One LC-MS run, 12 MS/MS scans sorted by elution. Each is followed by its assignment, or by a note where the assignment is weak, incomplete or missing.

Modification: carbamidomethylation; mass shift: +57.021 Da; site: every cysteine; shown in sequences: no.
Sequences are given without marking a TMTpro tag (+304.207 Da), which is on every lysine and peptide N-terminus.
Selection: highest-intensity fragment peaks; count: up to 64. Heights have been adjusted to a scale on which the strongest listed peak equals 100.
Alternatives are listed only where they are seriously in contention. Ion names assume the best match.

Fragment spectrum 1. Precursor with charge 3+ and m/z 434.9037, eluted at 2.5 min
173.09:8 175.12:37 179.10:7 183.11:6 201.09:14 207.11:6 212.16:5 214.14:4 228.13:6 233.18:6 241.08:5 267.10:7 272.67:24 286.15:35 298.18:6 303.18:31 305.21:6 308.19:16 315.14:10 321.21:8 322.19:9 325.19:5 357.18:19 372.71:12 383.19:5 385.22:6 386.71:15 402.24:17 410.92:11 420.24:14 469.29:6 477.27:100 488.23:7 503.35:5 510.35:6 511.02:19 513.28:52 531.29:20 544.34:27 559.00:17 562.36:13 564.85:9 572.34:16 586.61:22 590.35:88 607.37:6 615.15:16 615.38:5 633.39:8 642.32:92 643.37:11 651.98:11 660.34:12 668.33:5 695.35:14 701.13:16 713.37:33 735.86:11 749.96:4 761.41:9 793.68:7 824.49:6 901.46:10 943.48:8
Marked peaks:
  175.12 y1
  228.13 internal-VQ
  241.08 internal-E(-h2o)E
  286.15 y2-NH3
  303.18 y2
  305.21 tag ion
  357.18 y6++
  385.22 y3-NH3
  402.24 y3
  420.24 b1
  477.27 b2
  513.28 y4-H2O
  531.29 y4
  562.36 a3
  572.34 b3-H2O
  590.35 b3
  642.32 y5
  643.37 b4-H2O
  695.35 y6-H2O
  713.37 y6
  901.46 b6
ID: DGLAE(-h2o)EVQR
Probability: 0.50

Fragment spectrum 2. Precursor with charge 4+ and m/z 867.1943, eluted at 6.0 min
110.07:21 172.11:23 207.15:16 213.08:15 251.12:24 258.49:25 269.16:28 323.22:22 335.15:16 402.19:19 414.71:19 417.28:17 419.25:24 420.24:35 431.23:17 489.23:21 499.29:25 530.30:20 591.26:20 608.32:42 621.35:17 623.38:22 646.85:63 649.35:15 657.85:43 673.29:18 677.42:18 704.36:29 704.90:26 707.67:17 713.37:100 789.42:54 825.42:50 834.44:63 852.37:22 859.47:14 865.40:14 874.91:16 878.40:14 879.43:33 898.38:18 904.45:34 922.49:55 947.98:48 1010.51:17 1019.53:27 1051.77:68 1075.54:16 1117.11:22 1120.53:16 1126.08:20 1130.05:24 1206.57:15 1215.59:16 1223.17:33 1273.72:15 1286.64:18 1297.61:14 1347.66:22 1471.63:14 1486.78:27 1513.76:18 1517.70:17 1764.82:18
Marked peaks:
  530.30 y4
  646.85 b6-H2O++
  704.36 b7-H2O++
  713.37 b7++
  789.42 y7
  825.42 b9-H2O++
  834.44 b9++
  878.40 b5
  904.45 y8
  1010.51 b13-H2O++
  1019.53 b13++
ID: EEEEGKDIEEGAIVN(deam)PGRDSATNQIR
Probability: 0.55

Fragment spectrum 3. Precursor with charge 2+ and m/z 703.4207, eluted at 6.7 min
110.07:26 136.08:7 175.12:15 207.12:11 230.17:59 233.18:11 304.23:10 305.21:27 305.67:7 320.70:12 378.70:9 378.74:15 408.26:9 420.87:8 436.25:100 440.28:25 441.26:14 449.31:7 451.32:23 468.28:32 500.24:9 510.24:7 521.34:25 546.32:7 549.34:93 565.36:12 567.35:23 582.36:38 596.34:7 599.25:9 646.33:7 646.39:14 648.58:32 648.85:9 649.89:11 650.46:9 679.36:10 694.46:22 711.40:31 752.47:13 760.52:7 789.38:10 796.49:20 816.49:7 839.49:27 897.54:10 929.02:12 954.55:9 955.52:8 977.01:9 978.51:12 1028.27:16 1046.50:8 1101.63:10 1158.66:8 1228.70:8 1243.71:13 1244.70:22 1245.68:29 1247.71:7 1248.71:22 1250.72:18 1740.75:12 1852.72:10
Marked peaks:
  136.08 imm(Y)
  305.21 tag ion
  440.28 a1
  451.32 y1
  468.28 b1
  549.34 b2-H2O
  567.35 b2
  582.36 y2
  711.40 b4
  752.47 y4
  839.49 y5
  955.52 b6
ID: YVSGLMK
Probability: 0.99
Calculated mass: 1404.8296 Da
Explained intensity: 31%
Bonds covered: 6 of 6

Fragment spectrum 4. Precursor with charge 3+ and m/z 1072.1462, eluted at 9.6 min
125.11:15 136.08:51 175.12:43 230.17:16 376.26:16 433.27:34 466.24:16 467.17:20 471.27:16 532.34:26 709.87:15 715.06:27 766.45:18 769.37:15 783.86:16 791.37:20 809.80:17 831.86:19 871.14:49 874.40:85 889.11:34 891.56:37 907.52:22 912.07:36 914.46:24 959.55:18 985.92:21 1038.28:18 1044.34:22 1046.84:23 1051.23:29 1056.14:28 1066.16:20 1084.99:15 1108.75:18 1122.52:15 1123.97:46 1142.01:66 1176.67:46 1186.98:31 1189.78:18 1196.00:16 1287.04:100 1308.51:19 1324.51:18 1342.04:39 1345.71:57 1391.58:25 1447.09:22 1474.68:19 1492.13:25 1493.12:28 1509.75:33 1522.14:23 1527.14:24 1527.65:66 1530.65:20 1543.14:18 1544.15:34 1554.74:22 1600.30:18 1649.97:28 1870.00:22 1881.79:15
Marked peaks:
  136.08 imm(Y)
  175.12 y1
  433.27 b1
  466.24 y3
  532.34 b2
  874.40 y7
  1066.16 prec-H2O+++
  1186.98 y21-H2O++
  1196.00 y21++
  1342.04 y23++
  1391.58 y24++
ID: QVYEEEYGSSLEDDVVGDTSGYYQR + a sodium ion in place of a proton (+21.982 Da) (site open)
Probability: 0.35

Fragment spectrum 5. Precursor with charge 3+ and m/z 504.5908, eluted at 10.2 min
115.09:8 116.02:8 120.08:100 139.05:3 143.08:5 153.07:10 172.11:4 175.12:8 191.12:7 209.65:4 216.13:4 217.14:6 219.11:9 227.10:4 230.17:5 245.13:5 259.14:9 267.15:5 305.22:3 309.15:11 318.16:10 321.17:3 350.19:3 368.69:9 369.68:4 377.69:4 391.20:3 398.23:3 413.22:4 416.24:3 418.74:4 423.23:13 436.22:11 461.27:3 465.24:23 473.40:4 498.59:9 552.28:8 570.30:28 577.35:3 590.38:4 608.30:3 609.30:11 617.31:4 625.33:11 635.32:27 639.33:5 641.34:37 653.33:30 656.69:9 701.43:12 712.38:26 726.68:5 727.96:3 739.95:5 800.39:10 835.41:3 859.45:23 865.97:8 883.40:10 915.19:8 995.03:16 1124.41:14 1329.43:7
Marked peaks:
  115.09 internal-AA-CO
  120.08 imm(F)
  143.08 internal-AA
  175.12 y1
  191.12 internal-FA-CO
  219.11 internal-FA
  259.14 y2-NH3
  305.22 tag ion
  321.17 y5++
  391.20 internal-TFAA
  423.23 y3
  465.24 b1
  498.59 prec-H2O+++
  552.28 b2
  570.30 y4
  625.33 a3
  635.32 b3-H2O
  641.34 y5
  653.33 b3
  712.38 y6
  800.39 b4
  859.45 y7
ID: CSTFAAFFTR
Probability: 0.99
Calculated mass: 1510.7563 Da
Explained intensity: 61%
Bonds covered: 8 of 9

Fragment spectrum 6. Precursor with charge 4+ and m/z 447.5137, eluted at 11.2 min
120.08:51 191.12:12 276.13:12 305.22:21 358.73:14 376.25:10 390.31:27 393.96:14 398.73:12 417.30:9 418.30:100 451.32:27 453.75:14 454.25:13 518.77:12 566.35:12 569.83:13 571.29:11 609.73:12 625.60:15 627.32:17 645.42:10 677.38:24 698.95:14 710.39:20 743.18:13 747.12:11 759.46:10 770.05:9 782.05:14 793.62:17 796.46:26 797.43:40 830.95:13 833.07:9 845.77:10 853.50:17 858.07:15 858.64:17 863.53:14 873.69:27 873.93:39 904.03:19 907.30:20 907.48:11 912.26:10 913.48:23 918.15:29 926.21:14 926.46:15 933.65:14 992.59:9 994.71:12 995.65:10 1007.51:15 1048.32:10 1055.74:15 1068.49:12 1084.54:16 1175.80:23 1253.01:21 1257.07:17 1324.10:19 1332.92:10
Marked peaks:
  120.08 imm(F)
  390.31 a1
  398.73 y4++
  418.30 b1
  451.32 y1
  453.75 y5-H2O++
  454.25 y5-NH3++
  566.35 y2
  627.32 y8-NH3++
  645.42 b3
  796.46 y4
  863.53 b5
  907.48 y5-NH3
ID: LVQAFQFT(-h2o)DK
Probability: 0.85
Calculated mass: 1786.0275 Da
Explained intensity: 29%
Bonds covered: 6 of 9

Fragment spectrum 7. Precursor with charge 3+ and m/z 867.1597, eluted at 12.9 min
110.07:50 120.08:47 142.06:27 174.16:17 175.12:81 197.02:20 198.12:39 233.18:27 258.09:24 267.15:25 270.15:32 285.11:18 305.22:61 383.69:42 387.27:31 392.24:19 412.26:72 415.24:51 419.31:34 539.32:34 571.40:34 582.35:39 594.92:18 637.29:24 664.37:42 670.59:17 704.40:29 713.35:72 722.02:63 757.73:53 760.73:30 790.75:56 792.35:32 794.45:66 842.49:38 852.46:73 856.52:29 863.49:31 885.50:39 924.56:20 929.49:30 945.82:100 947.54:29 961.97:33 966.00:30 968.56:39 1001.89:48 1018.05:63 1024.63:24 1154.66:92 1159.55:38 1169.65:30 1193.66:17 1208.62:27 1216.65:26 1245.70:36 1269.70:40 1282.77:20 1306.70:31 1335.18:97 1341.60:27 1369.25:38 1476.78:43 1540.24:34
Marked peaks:
  120.08 imm(F)
  175.12 y1
  305.22 tag ion
  387.27 y3
  571.40 y5
  664.37 b3
  924.56 y8
  968.56 y14++
  1154.66 y10
  1269.70 y11
ID: IMDSFKN(deam)MVPQQALVIR
Probability: 0.35

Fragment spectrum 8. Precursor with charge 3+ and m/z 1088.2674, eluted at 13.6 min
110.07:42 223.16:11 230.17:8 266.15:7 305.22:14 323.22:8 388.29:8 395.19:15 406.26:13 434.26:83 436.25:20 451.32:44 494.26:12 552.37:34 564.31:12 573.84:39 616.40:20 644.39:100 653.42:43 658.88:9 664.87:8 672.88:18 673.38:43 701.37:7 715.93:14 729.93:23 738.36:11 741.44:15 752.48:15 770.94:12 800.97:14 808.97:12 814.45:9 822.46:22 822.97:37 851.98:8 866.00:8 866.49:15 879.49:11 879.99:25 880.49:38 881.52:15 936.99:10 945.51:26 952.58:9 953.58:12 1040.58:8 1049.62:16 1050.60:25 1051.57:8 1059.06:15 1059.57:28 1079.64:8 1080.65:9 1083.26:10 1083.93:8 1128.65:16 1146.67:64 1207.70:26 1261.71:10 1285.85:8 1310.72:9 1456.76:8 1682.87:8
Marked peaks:
  110.07 imm(H)
  266.15 internal-PPA
  305.22 tag ion
  395.19 internal-PPAE
  406.26 a1
  434.26 b1
  436.25 internal-PPIQ
  451.32 y1
  494.26 internal-PPAEV
  552.37 y2
  564.31 internal-PPIQQ
  573.84 y8++
  616.40 a3
  644.39 b3
  653.42 y3
  672.88 b9++
  701.37 internal-PPIQQH
  741.44 b4
  752.48 y4
  822.46 b11++
  822.97 b11++ 13C
  879.49 b12++
  881.52 y5
  1049.62 y7
  1059.06 b15++
  1059.57 b15++ 13C
  1079.64 b7
  1080.65 b7 13C
  1128.65 y8-H2O
  1146.67 y8
  1207.70 b8
  1261.71 y9
ID: EPLPPIQQHIWNMLN(deam)PPAEVTTK
Probability: 0.65
Could also be: EPLPPIQQHIWN(deam)MLNPPAEVTTK 0.25

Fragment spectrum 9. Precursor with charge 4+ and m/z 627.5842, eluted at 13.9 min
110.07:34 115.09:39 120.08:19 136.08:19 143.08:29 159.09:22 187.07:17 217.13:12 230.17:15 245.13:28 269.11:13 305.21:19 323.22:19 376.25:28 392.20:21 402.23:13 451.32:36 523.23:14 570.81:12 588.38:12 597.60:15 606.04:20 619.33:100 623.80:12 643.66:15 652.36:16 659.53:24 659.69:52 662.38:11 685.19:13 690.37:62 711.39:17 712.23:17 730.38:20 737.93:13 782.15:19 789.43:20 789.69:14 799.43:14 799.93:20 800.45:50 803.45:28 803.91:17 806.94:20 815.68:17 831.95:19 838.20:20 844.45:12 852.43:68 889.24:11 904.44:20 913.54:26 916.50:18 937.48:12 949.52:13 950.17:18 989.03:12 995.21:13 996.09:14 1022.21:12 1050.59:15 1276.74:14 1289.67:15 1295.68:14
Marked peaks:
  110.07 imm(H)
  120.08 imm(F)
  136.08 imm(Y)
  305.21 tag ion
  376.25 b1
  392.20 internal-PFF
  451.32 y1
  523.23 internal-PFFM
  619.33 b3
  662.38 a4
  690.37 b4
  730.38 y9++
  800.45 y4
  803.45 b5
  803.91 y10++
  852.43 y11++
  913.54 y5
  1050.59 y6
ID: AQDALPFFMMHLGYEK with an M+1 precursor
Probability: 0.99
Calculated mass: 2505.3046 Da
Explained intensity: 42%
Bonds covered: 10 of 15

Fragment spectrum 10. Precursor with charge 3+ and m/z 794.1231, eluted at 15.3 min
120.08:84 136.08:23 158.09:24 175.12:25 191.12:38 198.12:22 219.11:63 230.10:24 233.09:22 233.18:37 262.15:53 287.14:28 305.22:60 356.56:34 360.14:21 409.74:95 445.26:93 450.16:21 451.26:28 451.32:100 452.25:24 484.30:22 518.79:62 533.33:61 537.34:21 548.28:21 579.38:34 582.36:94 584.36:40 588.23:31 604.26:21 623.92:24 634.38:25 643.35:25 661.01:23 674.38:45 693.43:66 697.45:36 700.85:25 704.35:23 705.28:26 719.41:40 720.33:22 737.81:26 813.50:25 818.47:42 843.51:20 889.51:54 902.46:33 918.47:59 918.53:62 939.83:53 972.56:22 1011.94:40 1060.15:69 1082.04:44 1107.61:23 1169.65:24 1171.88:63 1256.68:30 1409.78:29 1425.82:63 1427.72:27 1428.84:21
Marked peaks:
  120.08 imm(F)
  305.22 tag ion
  451.26 y5-NH3++
  451.32 y1
  533.33 b2
  579.38 y2
  693.43 y3
  719.41 b3
  818.47 b4
  889.51 b5
  918.53 y5
  1107.61 b7
ID: IDWVAFAEIIPQNQK
Probability: 0.99
Calculated mass: 2379.3448 Da
Explained intensity: 26%
Bonds covered: 9 of 14

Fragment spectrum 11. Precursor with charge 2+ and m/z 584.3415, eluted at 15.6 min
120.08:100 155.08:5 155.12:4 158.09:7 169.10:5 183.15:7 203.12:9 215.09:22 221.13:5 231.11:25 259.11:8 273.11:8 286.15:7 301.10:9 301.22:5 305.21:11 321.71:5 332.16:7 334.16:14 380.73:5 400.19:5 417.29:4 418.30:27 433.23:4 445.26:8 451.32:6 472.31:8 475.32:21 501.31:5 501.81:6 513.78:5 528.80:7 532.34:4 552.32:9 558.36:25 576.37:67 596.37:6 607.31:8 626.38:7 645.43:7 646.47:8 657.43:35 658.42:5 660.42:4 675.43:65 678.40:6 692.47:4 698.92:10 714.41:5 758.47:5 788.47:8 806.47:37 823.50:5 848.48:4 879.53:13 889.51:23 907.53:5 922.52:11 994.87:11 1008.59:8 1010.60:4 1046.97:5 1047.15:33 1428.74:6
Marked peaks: no ion series assigned
ID: unidentified

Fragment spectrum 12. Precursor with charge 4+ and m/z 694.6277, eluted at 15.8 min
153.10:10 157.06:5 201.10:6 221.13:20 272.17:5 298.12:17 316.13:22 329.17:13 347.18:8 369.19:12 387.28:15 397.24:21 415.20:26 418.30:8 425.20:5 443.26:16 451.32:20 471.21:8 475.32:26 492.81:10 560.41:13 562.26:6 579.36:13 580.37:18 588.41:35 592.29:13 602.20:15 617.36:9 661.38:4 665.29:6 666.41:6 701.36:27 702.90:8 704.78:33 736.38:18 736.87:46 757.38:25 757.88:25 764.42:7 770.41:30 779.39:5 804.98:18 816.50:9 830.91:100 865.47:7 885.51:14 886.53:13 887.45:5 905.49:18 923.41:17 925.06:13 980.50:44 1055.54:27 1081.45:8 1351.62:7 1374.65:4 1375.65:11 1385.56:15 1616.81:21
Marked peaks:
  298.12 internal-PMS-H2O
  316.13 internal-PMS
  415.20 internal-PMSV
  418.30 b1
  451.32 y1
  475.32 b2
  560.41 a3
  580.37 y2
  588.41 b3
  701.36 y10++
  736.87 y11++
  816.50 b5
  830.91 y13++
  885.51 b6-H2O
  887.45 y14++
  980.50 y16++
ID: LGIPMSVLMGANIASEVADEK plus a sodium ion in place of a proton (+21.982 Da), site not determined
Probability: 0.90

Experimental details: Organism of origin: Homo sapiens. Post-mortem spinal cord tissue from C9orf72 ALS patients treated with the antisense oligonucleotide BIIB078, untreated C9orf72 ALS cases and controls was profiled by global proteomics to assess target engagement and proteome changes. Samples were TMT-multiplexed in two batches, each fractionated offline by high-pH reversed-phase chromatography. Experimental condition: run type: fraction series; material: spinal cord tissue; extract: high-pH reversed-phase peptide fraction; fraction: 25. Digestion of the proteins employed trypsin. The fragmentation method was HCD, and the measurements were made on Orbitrap Astral.